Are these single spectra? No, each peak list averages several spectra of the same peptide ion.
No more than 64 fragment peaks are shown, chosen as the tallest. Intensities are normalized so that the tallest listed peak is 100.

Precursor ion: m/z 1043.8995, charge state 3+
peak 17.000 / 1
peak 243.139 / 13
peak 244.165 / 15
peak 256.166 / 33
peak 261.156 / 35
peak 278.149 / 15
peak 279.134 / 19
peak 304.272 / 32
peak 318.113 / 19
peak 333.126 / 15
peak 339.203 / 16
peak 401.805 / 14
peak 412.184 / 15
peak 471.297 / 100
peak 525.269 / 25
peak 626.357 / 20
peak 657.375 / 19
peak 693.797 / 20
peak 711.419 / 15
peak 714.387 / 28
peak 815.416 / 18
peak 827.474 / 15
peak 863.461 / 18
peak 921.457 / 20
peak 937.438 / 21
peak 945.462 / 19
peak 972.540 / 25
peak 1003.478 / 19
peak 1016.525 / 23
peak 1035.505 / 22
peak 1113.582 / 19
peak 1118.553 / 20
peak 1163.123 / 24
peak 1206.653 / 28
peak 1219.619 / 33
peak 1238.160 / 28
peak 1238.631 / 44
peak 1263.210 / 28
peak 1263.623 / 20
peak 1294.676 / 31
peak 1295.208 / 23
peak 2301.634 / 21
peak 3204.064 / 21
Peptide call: IAATNAISDIFAM[Oxidation]GGKPIM[Oxidation]AIAILGWPINK
Assignment confidence: 0.90
Calculated mass: 3128.6766 Da | Bond coverage: 9 of 29 | Source protein: Selenide, water dikinase (selD, P16456) | Protein positions: 83-112 | Taxon: Escherichia coli | Residues the ladder does not order: I1-A3, T4-A6, S8-A20, I21-I23, P27-I28, N29-K30
Assignments: 256.17 [b3], 261.16 [y2], 333.13 [int(AM[Oxidation]GG)], 339.20 [b4-H2O], 471.30 [y4], 525.27 [b6-NH3], 657.38 [y5], 714.39 [y6], 827.47 [y7], 1003.48 [b20^2+], 1238.16 [y23^2+], 1294.68 [y24^2+]

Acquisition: organism=Escherichia coli. Fragmented using HCD.